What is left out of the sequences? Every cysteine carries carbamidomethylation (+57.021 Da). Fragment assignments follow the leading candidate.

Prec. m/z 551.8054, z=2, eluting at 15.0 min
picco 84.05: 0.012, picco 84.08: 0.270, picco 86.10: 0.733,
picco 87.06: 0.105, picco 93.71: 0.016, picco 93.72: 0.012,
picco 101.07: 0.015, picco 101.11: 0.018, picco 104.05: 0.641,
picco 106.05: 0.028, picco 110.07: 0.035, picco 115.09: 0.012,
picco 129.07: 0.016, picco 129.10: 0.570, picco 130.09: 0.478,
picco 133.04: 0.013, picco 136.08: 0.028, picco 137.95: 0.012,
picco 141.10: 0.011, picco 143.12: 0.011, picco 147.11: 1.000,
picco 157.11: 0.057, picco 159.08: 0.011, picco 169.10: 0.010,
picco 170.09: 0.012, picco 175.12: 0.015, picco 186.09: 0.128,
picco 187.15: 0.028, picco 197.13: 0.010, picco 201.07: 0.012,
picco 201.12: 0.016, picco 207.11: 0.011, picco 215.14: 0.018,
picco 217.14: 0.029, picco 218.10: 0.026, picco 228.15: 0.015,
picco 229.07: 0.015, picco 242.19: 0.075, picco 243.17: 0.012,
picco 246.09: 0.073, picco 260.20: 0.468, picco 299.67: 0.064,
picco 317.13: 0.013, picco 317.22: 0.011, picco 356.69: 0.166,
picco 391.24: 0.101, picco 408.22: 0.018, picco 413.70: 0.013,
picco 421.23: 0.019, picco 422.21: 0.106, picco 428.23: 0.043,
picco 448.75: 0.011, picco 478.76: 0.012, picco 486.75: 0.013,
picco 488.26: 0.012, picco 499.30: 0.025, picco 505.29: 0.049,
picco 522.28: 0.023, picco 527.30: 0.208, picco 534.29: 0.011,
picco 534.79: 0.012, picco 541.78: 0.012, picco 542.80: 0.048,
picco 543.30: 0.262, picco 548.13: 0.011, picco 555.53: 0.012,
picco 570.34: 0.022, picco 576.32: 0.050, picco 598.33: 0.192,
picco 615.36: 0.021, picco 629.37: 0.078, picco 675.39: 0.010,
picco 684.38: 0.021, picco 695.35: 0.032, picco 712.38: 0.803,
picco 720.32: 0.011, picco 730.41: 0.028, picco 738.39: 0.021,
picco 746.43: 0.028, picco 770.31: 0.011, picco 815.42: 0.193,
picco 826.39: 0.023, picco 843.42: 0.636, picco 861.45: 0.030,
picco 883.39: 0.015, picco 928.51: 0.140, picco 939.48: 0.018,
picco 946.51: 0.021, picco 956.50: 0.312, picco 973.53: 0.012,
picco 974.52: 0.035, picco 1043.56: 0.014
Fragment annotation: 147.11 y1 +K | 260.20 y2 +L | 391.24 y3 +M | 505.29 y4 +N | 576.32 y5 +A | 675.39 y6 +V | 746.43 y7 +A | 946.51 y9 +AE | 228.15 b2 +RA | 428.23 b4 +EA | 527.30 b5 +V | 598.33 b6 +A | 299.67 b6(2+) | 712.38 b7 +N | 356.69 b7(2+) | 843.42 b8 +M | 422.21 b8(2+) | 956.50 b9 +L | 478.76 b9(2+) | 129.10 y1-H2O | 130.09 y1-NH3 | 242.19 y2-H2O | 243.17 y2-NH3 | 488.26 y4-NH3 | 695.35 b7-NH3 | 826.39 b8-NH3 | 413.70 b8-NH3(2+) | 939.48 b9-NH3 | 499.30 a5 | 570.34 a6 | 684.38 a7 | 815.42 a8 | 928.51 a9 | 542.80 precursor-H2O(2+) | 543.30 precursor-NH3(2+) | 186.09 internal AN | 218.10 internal NM-CO | 246.09 internal NM | 317.13 internal ANM | 84.05 E-H2O immonium | 84.08 K-NH3 immonium | 86.10 L/I immonium | 87.06 N immonium | 101.11 K immonium | 104.05 M immonium
Likeliest peptide: RAEAVANMLK
Confidence: high
Next best: none
Modifications: none
Chemical formula: C46H83N15O14S
Monoisotopic mass: 1101.5965 Da
Matched intensity: 90%
Bond coverage: 9 of 9
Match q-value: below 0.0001
Precursor neutral mass: 1101.596 Da
Residues the ladder does not order: none

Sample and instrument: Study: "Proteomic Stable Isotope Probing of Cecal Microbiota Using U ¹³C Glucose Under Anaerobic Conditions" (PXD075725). Sample details: organism: mouse cecal microbiota; treatment: 100% U-13C glucose labelling; medium: deoxygenated M9 medium with 0.3 g/L sodium thioglycolate; setting: anaerobic incubation. The proteins underwent trypsin digestion. Peptides were fragmented with HCD and the spectra were recorded on Orbitrap Fusion Lumos.